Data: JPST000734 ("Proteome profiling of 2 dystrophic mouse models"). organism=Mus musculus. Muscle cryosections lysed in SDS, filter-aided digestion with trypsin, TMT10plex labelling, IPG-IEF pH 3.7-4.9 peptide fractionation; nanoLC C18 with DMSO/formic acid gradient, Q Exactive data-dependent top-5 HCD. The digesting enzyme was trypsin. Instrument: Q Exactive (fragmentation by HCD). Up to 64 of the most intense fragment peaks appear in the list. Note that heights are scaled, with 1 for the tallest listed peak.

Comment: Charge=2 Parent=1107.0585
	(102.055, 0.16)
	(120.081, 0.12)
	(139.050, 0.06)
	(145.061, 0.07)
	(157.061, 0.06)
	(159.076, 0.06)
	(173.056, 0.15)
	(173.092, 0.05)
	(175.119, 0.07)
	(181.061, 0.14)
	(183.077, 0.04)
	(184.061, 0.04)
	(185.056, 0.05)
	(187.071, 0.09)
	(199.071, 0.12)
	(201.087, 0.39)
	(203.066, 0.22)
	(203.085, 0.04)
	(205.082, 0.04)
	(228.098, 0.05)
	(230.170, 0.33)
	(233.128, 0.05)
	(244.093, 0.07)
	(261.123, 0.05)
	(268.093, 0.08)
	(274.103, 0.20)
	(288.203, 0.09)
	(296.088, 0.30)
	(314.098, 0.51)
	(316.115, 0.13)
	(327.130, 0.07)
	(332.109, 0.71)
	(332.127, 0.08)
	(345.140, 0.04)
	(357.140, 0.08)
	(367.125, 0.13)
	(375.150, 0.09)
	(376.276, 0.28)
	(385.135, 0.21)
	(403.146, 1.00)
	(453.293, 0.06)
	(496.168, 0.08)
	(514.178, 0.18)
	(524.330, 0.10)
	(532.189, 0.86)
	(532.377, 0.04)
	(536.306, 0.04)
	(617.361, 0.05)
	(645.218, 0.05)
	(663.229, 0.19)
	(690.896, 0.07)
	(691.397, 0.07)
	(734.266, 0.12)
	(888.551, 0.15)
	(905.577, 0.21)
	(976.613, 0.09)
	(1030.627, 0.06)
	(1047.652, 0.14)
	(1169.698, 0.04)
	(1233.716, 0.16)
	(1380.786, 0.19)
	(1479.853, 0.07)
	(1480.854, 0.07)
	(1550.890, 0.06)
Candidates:
  [+42.0106]-SSDAEMAVFGEAAPYLRK[+229.1629] [high, 99%]
Modifications: acetylation on the N-terminus and a TMT 6/10/11-plex tag on K18 | Explained intensity: 81% | Bond coverage: 12 of 17 | Neutral mass: 2212.102 Da
Peak labels: y(1) = 376.276, y(2) = 532.377, y(5) = 905.577, y(6) = 976.613, y(7) = 1047.652, y(9) = 1233.716, y(9)++ = 617.361, y(10) = 1380.786, y(10)++ = 690.896, y(11) = 1479.853, y(12) = 1550.890, b(3) = 332.109, b(4) = 403.146, b(5) = 532.189, b(6) = 663.229, b(7) = 734.266, y(5)-NH3 = 888.551, y(7)-NH3 = 1030.627, b(2)-H2O = 199.071, b(3)-H2O = 314.098, b(4)-H2O = 385.135, b(5)-H2O = 514.178, b(6)-H2O = 645.218, a(1) = 102.055, a(4) = 375.150, internal DA-CO = 159.076, internal AE-CO = 173.092, internal AE-H2O = 183.077, internal SD-H2O = 185.056, internal DA = 187.071, internal AE = 201.087, internal SD = 203.066, internal MA = 203.085, internal PY-CO = 233.128, internal PY = 261.123, internal SDA = 274.103, internal DAE = 316.115, internal AEM = 332.127, imm(F) = 120.081, whole tag = 230.170, y(10)++ isotope = 691.397, y(11) isotope = 1480.854